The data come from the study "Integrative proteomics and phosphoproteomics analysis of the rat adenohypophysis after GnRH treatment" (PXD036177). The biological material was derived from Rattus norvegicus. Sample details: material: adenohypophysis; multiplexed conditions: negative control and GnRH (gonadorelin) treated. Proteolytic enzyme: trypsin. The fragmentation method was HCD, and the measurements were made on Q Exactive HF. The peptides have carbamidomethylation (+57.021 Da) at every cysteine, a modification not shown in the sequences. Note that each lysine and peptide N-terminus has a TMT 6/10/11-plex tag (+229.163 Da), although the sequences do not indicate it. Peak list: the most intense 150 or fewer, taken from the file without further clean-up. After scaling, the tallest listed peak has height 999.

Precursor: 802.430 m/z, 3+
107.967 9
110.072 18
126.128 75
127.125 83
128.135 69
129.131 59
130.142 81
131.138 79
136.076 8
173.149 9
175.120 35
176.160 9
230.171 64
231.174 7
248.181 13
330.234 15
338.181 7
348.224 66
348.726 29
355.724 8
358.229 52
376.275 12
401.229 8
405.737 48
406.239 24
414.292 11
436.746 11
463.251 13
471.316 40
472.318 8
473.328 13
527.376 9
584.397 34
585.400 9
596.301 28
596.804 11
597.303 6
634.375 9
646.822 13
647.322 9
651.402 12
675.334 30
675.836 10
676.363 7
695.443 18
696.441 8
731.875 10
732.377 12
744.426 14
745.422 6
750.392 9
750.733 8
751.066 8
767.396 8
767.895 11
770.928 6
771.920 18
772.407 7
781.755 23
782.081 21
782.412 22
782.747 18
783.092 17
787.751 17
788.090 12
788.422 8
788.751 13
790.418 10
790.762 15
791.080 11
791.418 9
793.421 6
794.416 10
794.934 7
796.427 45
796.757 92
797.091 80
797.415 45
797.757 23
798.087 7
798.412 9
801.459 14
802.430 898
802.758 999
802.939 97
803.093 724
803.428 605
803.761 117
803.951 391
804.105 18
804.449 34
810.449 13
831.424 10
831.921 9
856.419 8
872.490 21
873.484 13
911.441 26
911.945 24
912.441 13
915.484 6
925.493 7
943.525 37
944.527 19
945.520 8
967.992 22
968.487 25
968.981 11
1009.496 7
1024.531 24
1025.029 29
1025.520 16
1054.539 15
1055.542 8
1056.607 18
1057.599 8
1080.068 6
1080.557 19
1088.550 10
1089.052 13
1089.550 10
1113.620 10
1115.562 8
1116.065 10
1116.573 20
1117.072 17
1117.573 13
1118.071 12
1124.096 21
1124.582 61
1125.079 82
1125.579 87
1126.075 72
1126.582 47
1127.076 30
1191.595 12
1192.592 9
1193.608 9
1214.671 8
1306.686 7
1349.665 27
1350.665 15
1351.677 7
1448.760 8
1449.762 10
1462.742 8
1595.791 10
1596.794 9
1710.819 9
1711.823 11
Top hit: QLLCGAAIGTHEDDKYR [0.99]
Modifications: only the fixed ones | Chemical formula: C98[13C]8H171N27[15N]2O32S | Theoretical neutral mass: 2404.2575 Da | Bond coverage: 15 of 16 | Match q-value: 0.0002 | Neutral mass: 2404.268 Da
Assigned peaks: [(110.072, "H immonium"), (126.128, "reporter"), (127.125, "reporter"), (128.135, "reporter"), (129.131, "reporter"), (130.142, "reporter"), (131.138, "reporter"), (136.076, "Y immonium"), (175.120, "y1"), (230.171, "cleaved tag"), (231.174, "cleaved tag M+1"), (330.234, "a1"), (338.181, "y2"), (348.224, "y3++"), (348.726, "y3++ M+1"), (358.229, "b1"), (405.737, "y4++"), (406.239, "y4++ M+1"), (463.251, "y5++"), (471.316, "b2"), (472.318, "b2 M+1"), (584.397, "b3"), (585.400, "b3 M+1"), (596.301, "y7++"), (596.804, "y7++ M+1"), (597.303, "y7++ M+2"), (646.822, "y8++"), (647.322, "y8++ M+1"), (675.334, "y9++"), (675.836, "y9++ M+1"), (676.363, "b11++"), (695.443, "y3"), (696.441, "y3 M+1"), (731.875, "y10++"), (732.377, "b12-NH3++"), (744.426, "b4"), (767.396, "y11++"), (767.895, "y11++ M+1"), (796.427, "parent-H2O+++"), (796.757, "parent-NH3+++"), (797.091, "parent-NH3+++ M+1"), (802.430, "parent+++"), (802.758, "parent+++ M+1"), (803.093, "parent+++ M+2"), (803.428, "parent+++ M+3"), (831.424, "y13++"), (831.921, "y13++ M+1"), (872.490, "b6"), (911.441, "y14++"), (911.945, "y14++ M+1"), (912.441, "y14++ M+2"), (925.493, "y5"), (943.525, "b7"), (944.527, "b7 M+1"), (967.992, "y15++"), (968.487, "y15++ M+1"), (968.981, "y15++ M+2"), (1024.531, "y16++"), (1025.029, "y16++ M+1"), (1054.539, "y6"), (1055.542, "y6 M+1"), (1056.607, "b8"), (1113.620, "b9"), (1191.595, "y7"), (1192.592, "y7 M+1"), (1214.671, "b10"), (1349.665, "y9"), (1350.665, "y9 M+1"), (1351.677, "y9 M+2"), (1462.742, "y10"), (1595.791, "b13"), (1596.794, "b13 M+1"), (1710.819, "b14"), (1711.823, "b14 M+1")]